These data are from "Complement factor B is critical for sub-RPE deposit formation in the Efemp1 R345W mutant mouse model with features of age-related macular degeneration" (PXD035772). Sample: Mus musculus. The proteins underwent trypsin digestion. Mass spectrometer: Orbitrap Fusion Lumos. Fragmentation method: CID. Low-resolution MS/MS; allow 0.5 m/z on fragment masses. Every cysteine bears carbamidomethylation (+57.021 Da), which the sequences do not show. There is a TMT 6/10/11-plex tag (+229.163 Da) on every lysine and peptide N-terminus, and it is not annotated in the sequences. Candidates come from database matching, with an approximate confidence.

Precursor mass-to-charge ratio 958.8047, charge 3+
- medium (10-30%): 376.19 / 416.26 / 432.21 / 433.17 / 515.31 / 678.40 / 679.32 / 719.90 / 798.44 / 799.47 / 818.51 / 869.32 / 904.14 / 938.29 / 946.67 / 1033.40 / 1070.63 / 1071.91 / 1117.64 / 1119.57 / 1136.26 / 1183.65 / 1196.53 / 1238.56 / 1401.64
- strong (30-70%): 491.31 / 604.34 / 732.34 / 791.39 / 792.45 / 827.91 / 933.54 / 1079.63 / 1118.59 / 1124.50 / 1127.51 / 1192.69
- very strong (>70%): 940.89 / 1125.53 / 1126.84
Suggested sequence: VSSDNPGM(ox)YGNADTTSVDTLIDK 0.90
PTMs: oxidation on M8
Calculated monoisotopic mass: 2873.4006 Da
Protein's organism: Mus musculus
Precursor neutral mass: 2873.392 Da
Residues whose order the peaks leave open: V1-S2, S3-N5, P6-M8, G10-A12, D13-T14, T15-V17
Peak annotations:
933.54 y6
1192.69 b21^2+
604.34 y3
1079.63 b19^2+
732.34 b5
491.31 y2
827.91 b14^2+
719.90 b12^2+
1033.40 b8
1196.53 b9
1136.26 b20^2+
1070.63 b19-H2O^2+
1071.91 y18^2+
869.32 b15-H2O^2+ or b7-NH3
376.19 y1
416.26 b2
1183.65 b21-H2O^2+
818.51 y5